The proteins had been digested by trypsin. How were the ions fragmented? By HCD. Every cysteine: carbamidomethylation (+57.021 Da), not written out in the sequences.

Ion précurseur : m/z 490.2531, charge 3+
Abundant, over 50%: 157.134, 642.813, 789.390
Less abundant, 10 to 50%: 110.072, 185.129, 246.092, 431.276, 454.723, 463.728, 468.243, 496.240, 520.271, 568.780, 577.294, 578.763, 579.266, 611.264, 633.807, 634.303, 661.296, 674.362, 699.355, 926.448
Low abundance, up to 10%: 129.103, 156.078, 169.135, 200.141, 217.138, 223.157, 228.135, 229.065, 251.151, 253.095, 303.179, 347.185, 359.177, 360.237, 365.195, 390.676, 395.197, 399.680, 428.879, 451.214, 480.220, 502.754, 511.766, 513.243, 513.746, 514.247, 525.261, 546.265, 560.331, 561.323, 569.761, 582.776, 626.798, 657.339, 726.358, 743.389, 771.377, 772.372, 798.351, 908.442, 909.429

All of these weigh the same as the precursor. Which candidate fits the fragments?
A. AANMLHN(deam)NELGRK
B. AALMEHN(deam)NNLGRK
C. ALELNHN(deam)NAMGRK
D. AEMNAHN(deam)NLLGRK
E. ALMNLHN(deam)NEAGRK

E - ALMNLHN(deam)NEAGRK. Matching the b and y ions to the spectrum gives 2 for A, 2 for B, 4 for C, 2 for D and 13 for E.

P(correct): 0.99
Peaks accounted for: 110.072 (imm H), 129.103 (y(1)-H2O), 157.134 (a(2)), 185.129 (b(2)), 200.141 (int(NL-CO)), 223.157 (int(LH-CO)), 228.135 (int(NL)), 246.092 (int(MN)), 251.151 (int(LH)), 253.095 (int(HN(deam))), 359.177 (int(LMN)), 360.237 (y(3)), 365.195 (int(NLH)), 395.197 (y(7)^2+), 428.879 (y(11)^3+), 431.276 (y(4)), 454.723 (y(8)-H2O^2+), 463.728 (y(8)^2+), 480.220 (int(NLHN(deam))), 496.240 (int(MNLH)), 520.271 (y(9)^2+), 568.780 (y(10)-NH3^2+), 577.294 (y(10)^2+), 633.807 (y(11)-H2O^2+), 634.303 (y(11)-NH3^2+), 642.813 (y(11)^2+), 657.339 (y(6)-NH3), 674.362 (y(6)), 699.355 (y(12)^2+), 771.377 (y(7)-H2O), 789.390 (y(7)), 908.442 (y(8)-H2O), 909.429 (b(8)), 926.448 (y(8))